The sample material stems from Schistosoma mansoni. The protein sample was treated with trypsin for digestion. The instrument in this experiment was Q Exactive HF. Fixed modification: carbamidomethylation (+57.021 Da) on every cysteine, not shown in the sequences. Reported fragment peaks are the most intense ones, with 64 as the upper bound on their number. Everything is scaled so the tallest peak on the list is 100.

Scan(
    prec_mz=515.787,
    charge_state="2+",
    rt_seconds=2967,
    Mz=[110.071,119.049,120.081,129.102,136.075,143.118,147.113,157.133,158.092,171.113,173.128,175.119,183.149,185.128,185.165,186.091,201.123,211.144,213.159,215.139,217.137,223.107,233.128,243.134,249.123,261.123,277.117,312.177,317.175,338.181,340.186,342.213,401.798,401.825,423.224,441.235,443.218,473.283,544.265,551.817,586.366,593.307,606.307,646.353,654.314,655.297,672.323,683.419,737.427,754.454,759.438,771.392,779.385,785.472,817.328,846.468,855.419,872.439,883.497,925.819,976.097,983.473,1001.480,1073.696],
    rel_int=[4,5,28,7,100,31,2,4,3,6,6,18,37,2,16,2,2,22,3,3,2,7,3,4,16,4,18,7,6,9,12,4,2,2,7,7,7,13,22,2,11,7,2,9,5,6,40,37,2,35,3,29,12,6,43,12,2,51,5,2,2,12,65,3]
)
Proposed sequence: FEAPLLNAR
Est. probability: 99%
Molecular formula: C47H75N13O13
Theoretical neutral mass: 1029.5607 Da
Backbone bonds with an ion: 6 of 8
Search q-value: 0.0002
Protein match: NADH-ubiquinone oxidoreductase 75 kDa subunit, mitochondrial (A0A3Q0KEP5)
Location: 454-462
Peak identities: {"immonium F": 120.081, "y1-NH3": 158.092, "y1": 175.119, "a2": 249.123, "b2": 277.117, "y6 2+": 342.213, "y4": 473.283, "y5": 586.366, "y6": 683.419, "y7-NH3": 737.427, "y7": 754.454, "y8": 883.497}
Looks chimeric with: GLYPLETVQTMHR, charge 3, m/z 515.60; its peaks: b2 171.113, y2 312.177, y3 443.218, y4 544.265, y5 672.323, y6 771.392, y7 872.439, y8 1001.480